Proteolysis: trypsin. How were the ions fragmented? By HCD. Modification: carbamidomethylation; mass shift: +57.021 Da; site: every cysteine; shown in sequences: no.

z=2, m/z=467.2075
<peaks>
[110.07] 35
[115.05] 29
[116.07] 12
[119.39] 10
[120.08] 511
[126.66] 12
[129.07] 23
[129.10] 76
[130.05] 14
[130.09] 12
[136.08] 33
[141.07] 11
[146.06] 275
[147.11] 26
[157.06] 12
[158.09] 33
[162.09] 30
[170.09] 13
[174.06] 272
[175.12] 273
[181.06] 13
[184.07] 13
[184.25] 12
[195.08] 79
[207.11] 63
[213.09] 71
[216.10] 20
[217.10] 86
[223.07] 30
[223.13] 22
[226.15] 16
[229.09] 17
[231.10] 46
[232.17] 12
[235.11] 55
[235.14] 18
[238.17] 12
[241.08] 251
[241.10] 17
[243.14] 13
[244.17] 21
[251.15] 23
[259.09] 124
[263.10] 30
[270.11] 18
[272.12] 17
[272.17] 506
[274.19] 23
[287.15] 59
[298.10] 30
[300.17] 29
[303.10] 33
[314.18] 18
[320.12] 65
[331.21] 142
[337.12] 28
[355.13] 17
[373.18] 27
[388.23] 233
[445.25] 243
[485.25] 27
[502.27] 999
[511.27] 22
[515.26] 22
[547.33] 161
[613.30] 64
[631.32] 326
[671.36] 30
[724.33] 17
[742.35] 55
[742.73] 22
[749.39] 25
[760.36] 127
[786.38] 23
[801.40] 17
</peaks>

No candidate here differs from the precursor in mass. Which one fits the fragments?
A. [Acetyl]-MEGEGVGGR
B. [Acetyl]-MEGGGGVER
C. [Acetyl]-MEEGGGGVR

Candidate C.

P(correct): 99%
Marked peaks: 175.12 is y1 +R, 274.19 is y2 +V, 331.21 is y3 +G, 388.23 is y4 +G, 445.25 is y5 +G, 223.13 is y5++, 502.27 is y6 +G, 631.32 is y7 +E, 760.36 is y8 +E, 174.06 is b1 +[Acetyl]-M, 303.10 is b2 +E, 158.09 is y1-NH3, 314.18 is y3-NH3, 485.25 is y6-NH3, 613.30 is y7-H2O, 742.35 is y8-H2O, 146.06 is a1, 115.05 is int GG, 229.09 is int GGGG, 231.10 is int EE-CO, 241.08 is int EE-H2O, 259.09 is int EE